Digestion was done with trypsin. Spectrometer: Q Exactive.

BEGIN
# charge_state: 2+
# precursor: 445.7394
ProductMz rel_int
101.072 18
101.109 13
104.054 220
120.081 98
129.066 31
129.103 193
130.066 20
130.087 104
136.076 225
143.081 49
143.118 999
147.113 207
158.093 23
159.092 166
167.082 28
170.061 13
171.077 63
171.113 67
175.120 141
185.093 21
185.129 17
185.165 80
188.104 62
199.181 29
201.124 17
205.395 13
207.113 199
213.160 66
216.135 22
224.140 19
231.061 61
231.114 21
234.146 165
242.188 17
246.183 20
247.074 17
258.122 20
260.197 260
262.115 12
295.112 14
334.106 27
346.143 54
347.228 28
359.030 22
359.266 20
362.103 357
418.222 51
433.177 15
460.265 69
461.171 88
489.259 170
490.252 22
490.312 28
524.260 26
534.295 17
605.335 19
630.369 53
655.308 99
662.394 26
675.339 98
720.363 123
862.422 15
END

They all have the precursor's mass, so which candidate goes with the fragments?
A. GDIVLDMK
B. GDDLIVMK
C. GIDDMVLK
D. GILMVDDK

Chosen: C (GIDDMVLK). Matches (b and y ions) = 2 for A, 2 for B, 7 for C and 3 for D.

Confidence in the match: 90%
Assignments: 101.109: K immonium, 104.054: M immonium, 129.103: y1-18, 130.087: y1-17, 143.118: a2, 147.113: y1, 171.113: b2, 242.188: y2-18, 260.197: y2, 346.143: int DMV, 359.266: y3, 362.103: int DDM, 461.171: int DDMV, 490.312: y4, 605.335: y5, 720.363: y6